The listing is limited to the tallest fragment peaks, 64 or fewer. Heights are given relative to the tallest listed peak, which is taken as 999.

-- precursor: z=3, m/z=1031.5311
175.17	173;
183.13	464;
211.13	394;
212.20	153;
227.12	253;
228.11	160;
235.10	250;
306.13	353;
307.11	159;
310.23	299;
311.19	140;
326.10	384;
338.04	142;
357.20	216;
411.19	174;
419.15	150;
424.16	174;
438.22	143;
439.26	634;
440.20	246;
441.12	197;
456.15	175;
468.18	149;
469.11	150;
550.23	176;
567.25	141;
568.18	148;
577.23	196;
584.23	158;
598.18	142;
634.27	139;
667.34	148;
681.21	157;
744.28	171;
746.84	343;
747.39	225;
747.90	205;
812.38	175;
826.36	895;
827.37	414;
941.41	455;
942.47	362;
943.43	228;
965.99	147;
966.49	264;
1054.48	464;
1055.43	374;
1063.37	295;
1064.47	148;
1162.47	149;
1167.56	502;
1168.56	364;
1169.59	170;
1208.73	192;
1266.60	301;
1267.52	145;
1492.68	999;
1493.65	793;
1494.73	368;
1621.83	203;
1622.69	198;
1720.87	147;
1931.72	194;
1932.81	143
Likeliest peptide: YAALC[+57.0215]QEGGLVPIVEPEVLIDGNHTLER
Conf.: 99%
Modified residues: carbamidomethylation on C5 | Calculated monoisotopic mass: 3091.5648 Da | Explained intensity: 51% | Backbone bonds with an ion: 14 of 27 | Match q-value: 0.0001 | Protein match: Probable fructose-bisphosphate aldolase class 1 (Tery_1687, Q114W6) | Protein positions: 165-192
Identified fragments: 175.17 is y1, 235.10 is b2, 306.13 is b3, 419.15 is b4, 584.23 is y10++, 634.27 is y11++, 746.84 is y13++, 826.36 is y7, 827.37 is y7 iso1, 941.41 is y8, 966.49 is y17++, 1054.48 is y9, 1055.43 is y9 iso1, 1063.37 is b10, 1064.47 is b10 iso1, 1162.47 is b11, 1167.56 is y10, 1168.56 is y10 iso1, 1266.60 is y11, 1267.52 is y11 iso1, 1492.68 is y13, 1493.65 is y13 iso1, 1621.83 is y14, 1622.69 is y14 iso1, 1720.87 is y15

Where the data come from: Sample from Trichodesmium erythraeum IMS101. Conditions of this sample: strain: IMS101. The digesting enzyme was trypsin. The experiment used Orbitrap Fusion as its mass spectrometer. The fragment scans are low resolution (about ±0.5 m/z).